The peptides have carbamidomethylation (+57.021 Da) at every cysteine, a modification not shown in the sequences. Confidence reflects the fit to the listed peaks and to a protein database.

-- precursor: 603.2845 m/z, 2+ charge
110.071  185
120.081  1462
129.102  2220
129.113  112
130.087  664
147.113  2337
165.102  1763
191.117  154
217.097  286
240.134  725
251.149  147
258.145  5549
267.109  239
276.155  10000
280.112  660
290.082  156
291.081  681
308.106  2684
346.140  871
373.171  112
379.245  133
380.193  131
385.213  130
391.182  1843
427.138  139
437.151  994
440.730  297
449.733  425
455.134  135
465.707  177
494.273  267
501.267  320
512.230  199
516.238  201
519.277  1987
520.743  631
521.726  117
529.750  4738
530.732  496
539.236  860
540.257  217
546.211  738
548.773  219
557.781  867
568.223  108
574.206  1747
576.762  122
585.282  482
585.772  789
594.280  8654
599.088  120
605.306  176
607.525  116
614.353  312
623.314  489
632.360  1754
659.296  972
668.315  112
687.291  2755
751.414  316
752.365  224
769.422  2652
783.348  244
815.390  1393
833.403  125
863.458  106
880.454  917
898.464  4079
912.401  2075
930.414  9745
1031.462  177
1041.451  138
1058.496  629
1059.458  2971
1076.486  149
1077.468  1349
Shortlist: {"FCEHLKDEK": "confident, 99%"}
PTMs: only the fixed ones | Elemental formula: C52H80N14O17S | Monoisotopic mass: 1204.5547 Da | Explained intensity: 86% | Cleavages seen: 8 of 8 | Precursor neutral mass: 1204.554 Da | Order taken from the database: none
Fragment matches: 276.155 (y2); 930.414 (b7); 594.280 (parent-H2O++); 258.145 (y2-H2O); 529.750 (y8++); 898.464 (y7); 1059.458 (b8); 687.291 (b5); 308.106 (b2); 769.422 (y6); 147.113 (y1); 129.102 (y1-H2O); 912.401 (b7-H2O); 519.277 (y4); 391.182 (y3); 632.360 (y5); 574.206 (b4); 120.081 (imm F); 815.390 (b6); 437.151 (b3); 659.296 (a5); 880.454 (y7-H2O); 546.211 (a4); 130.087 (y1-NH3); 280.112 (a2); 520.743 (y8-H2O++); 1058.496 (y8); 449.733 (y7++); 501.267 (y4-H2O); 751.414 (y6-H2O); 614.353 (y5-H2O); 440.730 (y7-H2O++); 494.273 (int HLKD); 267.109 (int EH); 110.071 (imm H); 465.707 (b7++); 1031.462 (a8); 290.082 (int CE); 251.149 (int HL); 427.138 (int CEH); 1041.451 (b8-H2O); 379.245 (int HLK); 380.193 (int EHL); 385.213 (y6++); 373.171 (y3-H2O)

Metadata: Sample details: run type: standard. Which fragmentation method? HCD. The peptides are synthetic standards.